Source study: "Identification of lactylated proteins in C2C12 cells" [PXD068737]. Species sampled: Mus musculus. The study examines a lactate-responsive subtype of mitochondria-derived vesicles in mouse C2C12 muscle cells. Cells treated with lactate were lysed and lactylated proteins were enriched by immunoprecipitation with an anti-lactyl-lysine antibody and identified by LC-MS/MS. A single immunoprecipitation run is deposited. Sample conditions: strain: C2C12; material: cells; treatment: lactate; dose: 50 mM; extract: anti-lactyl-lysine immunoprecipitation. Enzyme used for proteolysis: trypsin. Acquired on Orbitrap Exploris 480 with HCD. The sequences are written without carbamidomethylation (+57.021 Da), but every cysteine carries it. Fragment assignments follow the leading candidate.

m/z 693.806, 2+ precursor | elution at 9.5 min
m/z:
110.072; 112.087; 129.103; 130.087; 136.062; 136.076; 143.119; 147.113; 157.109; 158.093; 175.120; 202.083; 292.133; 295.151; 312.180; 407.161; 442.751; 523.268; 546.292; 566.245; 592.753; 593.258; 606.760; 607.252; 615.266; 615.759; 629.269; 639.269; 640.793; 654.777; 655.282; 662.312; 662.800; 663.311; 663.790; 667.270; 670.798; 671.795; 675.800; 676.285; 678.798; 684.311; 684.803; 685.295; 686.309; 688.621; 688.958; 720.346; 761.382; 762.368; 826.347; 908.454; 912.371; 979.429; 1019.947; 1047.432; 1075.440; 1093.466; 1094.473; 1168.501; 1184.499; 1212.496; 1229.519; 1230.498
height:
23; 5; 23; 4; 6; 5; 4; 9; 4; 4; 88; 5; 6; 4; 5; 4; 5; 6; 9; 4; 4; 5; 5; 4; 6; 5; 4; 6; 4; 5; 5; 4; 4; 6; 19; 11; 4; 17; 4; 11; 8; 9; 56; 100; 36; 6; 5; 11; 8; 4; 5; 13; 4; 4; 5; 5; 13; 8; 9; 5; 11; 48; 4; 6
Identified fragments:
  175.120 y1
  312.180 y2
  720.346 y6
  202.083 b2
  667.270 b6
  912.371 b9
  1075.440 b10
  1212.496 b11
  157.109 y1-H2O
  158.093 y1-NH3
  295.151 y2-NH3
  1168.501 y10-NH3
  1184.499 a11
  684.803 precursor-H2O^2
  685.295 precursor-NH3^2
  110.072 imm. H
  112.087 imm. R-NH3
  136.076 imm. Y
Proposed peptide: NSSINEGSTYHR with a sodium ion in place of a proton (+21.982 Da) (unlocalised)
Assignment confidence: high
Runners-up: none
Taxon: Mus musculus